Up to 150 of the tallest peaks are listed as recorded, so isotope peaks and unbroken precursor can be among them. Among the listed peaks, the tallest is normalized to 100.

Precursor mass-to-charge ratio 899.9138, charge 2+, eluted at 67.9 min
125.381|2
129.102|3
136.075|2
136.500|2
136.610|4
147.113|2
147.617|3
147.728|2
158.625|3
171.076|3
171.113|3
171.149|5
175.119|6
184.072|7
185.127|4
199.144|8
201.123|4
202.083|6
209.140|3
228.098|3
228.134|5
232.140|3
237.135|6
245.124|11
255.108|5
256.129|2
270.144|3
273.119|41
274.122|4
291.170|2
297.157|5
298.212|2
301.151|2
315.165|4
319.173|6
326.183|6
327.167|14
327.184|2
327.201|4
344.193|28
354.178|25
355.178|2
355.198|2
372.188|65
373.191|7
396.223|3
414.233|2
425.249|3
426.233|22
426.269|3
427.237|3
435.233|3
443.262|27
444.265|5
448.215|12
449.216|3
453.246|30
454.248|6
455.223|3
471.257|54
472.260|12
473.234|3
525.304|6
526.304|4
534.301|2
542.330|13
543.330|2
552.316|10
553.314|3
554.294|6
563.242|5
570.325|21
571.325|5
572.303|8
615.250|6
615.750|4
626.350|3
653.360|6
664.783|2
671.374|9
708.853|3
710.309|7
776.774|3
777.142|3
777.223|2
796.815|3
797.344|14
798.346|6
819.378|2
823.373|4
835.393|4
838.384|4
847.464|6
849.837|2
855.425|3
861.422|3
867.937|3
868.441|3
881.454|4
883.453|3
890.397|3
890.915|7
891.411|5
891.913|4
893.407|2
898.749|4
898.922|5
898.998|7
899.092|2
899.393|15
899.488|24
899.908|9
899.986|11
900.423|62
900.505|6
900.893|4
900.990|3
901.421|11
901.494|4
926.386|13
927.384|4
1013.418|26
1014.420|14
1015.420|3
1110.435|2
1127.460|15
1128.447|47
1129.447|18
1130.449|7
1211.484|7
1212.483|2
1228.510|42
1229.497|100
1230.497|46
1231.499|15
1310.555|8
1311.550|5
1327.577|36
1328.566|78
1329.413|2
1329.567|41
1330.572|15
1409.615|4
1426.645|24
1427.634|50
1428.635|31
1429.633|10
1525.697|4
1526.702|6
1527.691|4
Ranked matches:
1. GSGAVVVTN[Deamidated]SESFDESGR - 99%
Chemical formula: C73H115N21O32; Calculated monoisotopic mass: 1797.8017 Da; Explained intensity: 67%; Bonds covered: 15 of 17; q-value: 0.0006; Species: Drosophila melanogaster; Observed mass: 1797.813 Da
Peak identities: 171.11 int AV | 171.15 int VV-CO | 175.12 y1+ | 184.07 b3-H2O+ | 199.14 int VV | 201.12 int VT | 202.08 b3+ | 228.13 int GAV | 232.14 y2+ | 245.12 a4+ | 255.11 b4-H2O+ | 273.12 b4+ | 274.12 b4+ isotope | 298.21 int VVV | 315.17 int SGAV | 319.17 y3+ | 327.20 int GAVV | 344.19 a5+ | 354.18 b5-H2O+ | 355.18 b5-H2O+ isotope | 372.19 b5+ | 373.19 b5+ isotope | 443.26 a6+ | 444.27 a6+ isotope | 448.22 y4+ | 449.22 y4+ isotope | 453.25 b6-H2O+ | 454.25 b6-H2O+ isotope | 471.26 b6+ | 472.26 b6+ isotope | 542.33 a7+ | 543.33 a7+ isotope | 552.32 b7-H2O+ | 563.24 y5+ | 570.33 b7+ | 571.33 b7+ isotope | 615.25 y11++ | 615.75 y11++ isotope | 653.36 b8-H2O+ | 664.78 y12++ | 671.37 b8+ | 710.31 y6+ | 797.34 y7+ | 798.35 y7+ isotope | 855.43 b10-H2O+ | 899.91 p++ | 926.39 y8+ | 927.38 y8+ isotope | 1013.42 y9+ | 1014.42 y9+ isotope | 1015.42 y9+ 2nd isotope | 1110.44 y10-H2O+ | 1128.45 y10+ | 1129.45 y10+ isotope | 1130.45 y10+ 2nd isotope | 1211.48 y11-H2O+ | 1212.48 y11-H2O+ isotope | 1229.50 y11+ | 1230.50 y11+ isotope | 1231.50 y11+ 2nd isotope | 1310.56 y12-H2O+ | 1311.55 y12-H2O+ isotope | 1328.57 y12+ | 1329.57 y12+ isotope | 1330.57 y12+ 2nd isotope | 1409.62 y13-H2O+ | 1427.63 y13+ | 1428.64 y13+ isotope | 1429.63 y13+ 2nd isotope | 1526.70 y14+

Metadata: The specimen is from Drosophila melanogaster. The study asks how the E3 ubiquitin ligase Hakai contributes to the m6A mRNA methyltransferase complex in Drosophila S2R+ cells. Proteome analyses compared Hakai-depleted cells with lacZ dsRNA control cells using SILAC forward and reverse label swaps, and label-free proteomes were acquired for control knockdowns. Sample details: strain: S2R+; material: cells; silac mix: Hakai knockdown (heavy) vs lacZ control knockdown (light), forward. Digestion of the proteins employed trypsin. The measurements used Q Exactive Plus as the mass spectrometer and HCD for fragmentation.